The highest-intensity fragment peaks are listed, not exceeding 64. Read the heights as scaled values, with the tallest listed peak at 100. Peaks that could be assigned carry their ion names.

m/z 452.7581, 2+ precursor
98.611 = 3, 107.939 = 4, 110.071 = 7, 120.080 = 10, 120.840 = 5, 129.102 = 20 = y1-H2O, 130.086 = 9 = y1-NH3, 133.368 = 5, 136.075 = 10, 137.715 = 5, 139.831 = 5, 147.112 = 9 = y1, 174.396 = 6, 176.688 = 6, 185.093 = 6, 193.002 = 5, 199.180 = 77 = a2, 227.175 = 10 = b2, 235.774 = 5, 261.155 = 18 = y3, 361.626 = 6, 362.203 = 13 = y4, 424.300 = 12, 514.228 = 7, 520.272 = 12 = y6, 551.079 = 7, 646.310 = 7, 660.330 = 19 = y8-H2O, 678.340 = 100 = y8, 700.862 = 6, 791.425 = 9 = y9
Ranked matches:
1. LIGTGTTGGK [0.99]
Mods: none
Monoisotopic mass: 903.5025 Da
Intensity explained: 70%
Bonds covered: 6 of 9
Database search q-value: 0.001
Protein match: Methylglyoxal synthase (mgsA, A5FB35)
Location: 42-51
Taxon: Flavobacterium johnsoniae
Neutral mass: 903.502 Da
Order not fixed by the main ion series: G3-T4, G5-T6

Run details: Organism(s): Flavobacterium johnsoniae UW101. The sample: strain: UW101; extract: SDS-PAGE gel bands, trypsin digest. Proteins were subjected to digestion with trypsin. Spectra were acquired on Orbitrap Fusion Lumos.